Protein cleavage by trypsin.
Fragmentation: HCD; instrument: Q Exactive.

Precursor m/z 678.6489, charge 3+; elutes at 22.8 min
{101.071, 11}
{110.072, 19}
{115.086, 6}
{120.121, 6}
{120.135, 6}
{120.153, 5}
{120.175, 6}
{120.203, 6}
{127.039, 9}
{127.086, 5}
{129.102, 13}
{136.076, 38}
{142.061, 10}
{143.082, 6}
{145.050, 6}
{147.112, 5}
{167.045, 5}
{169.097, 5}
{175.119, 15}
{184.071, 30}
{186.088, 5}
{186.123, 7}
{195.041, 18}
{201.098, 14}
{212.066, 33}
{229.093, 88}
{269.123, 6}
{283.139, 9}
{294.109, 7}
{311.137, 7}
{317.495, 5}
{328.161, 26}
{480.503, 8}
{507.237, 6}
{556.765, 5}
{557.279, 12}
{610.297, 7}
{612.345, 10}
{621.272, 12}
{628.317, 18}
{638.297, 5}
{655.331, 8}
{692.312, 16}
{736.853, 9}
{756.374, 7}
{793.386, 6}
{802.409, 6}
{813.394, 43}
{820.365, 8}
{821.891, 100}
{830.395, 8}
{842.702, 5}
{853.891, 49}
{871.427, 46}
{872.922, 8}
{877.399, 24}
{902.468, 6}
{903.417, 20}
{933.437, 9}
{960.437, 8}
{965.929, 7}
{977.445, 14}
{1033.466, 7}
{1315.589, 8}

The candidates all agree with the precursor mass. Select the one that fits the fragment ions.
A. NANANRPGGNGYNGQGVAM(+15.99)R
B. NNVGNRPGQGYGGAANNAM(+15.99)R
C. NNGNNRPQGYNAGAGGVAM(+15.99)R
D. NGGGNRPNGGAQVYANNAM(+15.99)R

B
Ion matches (b and y): 3 for A, 13 for B, 4 for C and 8 for D.

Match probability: 0.99
Interpreted peaks: 175.119 -> y1; 507.237 -> y4; 621.272 -> y5; 311.137 -> y5 2+; 692.312 -> y6; 820.365 -> y8; 877.399 -> y9; 853.891 -> y17 2+; 903.417 -> y18 2+; 960.437 -> y19 2+; 229.093 -> b2; 328.161 -> b3; 655.331 -> b6; 557.279 -> y5-CH4SO; 628.317 -> y6-CH4SO; 756.374 -> y8-CH4SO; 813.394 -> y9-CH4SO; 821.891 -> y17-CH4SO 2+; 871.427 -> y18-CH4SO 2+; 212.066 -> b2-NH3; 638.297 -> b6-NH3; 977.445 -> b10-NH3; 201.098 -> a2; 115.086 -> int(AA-CO); 143.082 -> int(AA); 186.088 -> int(GQ); 283.139 -> int(PGQ); 101.071 -> imm(Q); 136.076 -> imm(Y)